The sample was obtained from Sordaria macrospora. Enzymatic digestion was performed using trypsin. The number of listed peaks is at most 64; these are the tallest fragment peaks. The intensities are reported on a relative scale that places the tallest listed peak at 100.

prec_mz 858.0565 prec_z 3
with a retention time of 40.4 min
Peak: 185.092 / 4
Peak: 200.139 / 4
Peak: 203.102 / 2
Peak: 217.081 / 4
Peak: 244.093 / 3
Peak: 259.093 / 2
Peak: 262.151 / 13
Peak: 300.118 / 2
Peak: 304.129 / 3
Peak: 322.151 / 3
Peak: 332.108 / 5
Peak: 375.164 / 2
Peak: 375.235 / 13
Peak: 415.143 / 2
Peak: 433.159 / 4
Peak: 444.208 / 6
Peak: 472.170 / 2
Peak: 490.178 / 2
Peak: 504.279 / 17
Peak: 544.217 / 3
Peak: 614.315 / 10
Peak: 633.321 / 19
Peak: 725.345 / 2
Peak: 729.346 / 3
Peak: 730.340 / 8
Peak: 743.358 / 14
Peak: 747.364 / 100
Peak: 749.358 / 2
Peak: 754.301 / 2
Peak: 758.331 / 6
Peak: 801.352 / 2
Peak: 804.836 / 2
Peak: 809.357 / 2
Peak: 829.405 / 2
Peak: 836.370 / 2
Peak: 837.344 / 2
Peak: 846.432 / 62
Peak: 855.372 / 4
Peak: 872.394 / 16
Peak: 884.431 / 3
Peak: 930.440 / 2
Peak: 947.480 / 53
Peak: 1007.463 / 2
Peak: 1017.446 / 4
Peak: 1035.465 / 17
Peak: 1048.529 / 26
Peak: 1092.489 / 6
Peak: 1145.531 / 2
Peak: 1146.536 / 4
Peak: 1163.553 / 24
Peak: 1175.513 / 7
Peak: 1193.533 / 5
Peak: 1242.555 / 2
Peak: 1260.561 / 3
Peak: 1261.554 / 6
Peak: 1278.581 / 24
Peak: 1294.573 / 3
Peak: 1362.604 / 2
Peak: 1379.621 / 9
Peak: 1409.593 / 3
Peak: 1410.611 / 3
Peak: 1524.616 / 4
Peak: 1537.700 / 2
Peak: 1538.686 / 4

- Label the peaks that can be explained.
  262.15 (y2) | 375.24 (y3) | 504.28 (y4) | 633.32 (y5) | 747.36 (y6) | 846.43 (y7) | 947.48 (y8) | 1048.53 (y9) | 1163.55 (y10) | 1278.58 (y11) | 1379.62 (y12) | 1537.70 (y14) | 200.14 (b2) | 444.21 (b4) | 614.32 (b6) | 743.36 (b7) | 872.39 (b8) | 1035.47 (b9) | 1092.49 (b10) | 1193.53 (b11) | 1294.57 (b12) | 729.35 (y6-H2O) | 730.34 (y6-NH3) | 829.41 (y7-NH3) | 1146.54 (y10-NH3) | 1260.56 (y11-H2O) | 1261.55 (y11-NH3) | 1362.60 (y12-NH3) | 1242.56 (y22-NH3^2) | 725.35 (b7-H2O) | 855.37 (b8-NH3) | 1017.45 (b9-H2O) | 1175.51 (b11-H2O) | 754.30 (b14-NH3^2) | 804.84 (b15-NH3^2) | 1007.46 (a9) | 185.09 (internal TT-H2O) | 203.10 (internal TT) | 217.08 (internal TD) | 244.09 (internal NE) | 259.09 (internal EE) | 332.11 (internal TDD) | 433.16 (internal TTDD)

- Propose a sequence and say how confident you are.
  1. AKEDGLEEYGTTDDTTVNEEISR (0.98)

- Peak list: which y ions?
  y2, y3, y4, y5, y6, y7, y8, y9, y10, y11, y12 and y14.